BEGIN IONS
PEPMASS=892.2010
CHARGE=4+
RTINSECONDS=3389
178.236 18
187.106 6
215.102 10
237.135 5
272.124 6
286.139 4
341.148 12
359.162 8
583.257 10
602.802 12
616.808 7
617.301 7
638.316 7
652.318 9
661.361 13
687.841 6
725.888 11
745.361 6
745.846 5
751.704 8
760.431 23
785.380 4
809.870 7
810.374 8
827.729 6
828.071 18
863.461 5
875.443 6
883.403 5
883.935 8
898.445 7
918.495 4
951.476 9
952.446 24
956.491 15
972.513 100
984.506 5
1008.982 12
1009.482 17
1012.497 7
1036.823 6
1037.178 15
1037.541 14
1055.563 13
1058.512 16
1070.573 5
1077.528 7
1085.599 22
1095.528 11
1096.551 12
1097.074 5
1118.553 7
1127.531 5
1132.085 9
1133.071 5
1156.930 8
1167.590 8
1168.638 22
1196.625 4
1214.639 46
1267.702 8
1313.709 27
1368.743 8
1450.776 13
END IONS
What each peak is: none
ID: no peptide assigned
Neutral mass: 3564.775 Da

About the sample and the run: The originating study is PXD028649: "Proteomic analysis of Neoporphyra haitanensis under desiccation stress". This one is from Pyropia haitanensis. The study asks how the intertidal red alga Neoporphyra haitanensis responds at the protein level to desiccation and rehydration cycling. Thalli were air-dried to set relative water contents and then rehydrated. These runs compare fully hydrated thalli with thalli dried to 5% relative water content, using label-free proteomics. The sample: material: thalli; treatment: desiccation to 5% relative water content. Proteolysis: trypsin. Acquired on Orbitrap Fusion Lumos with HCD.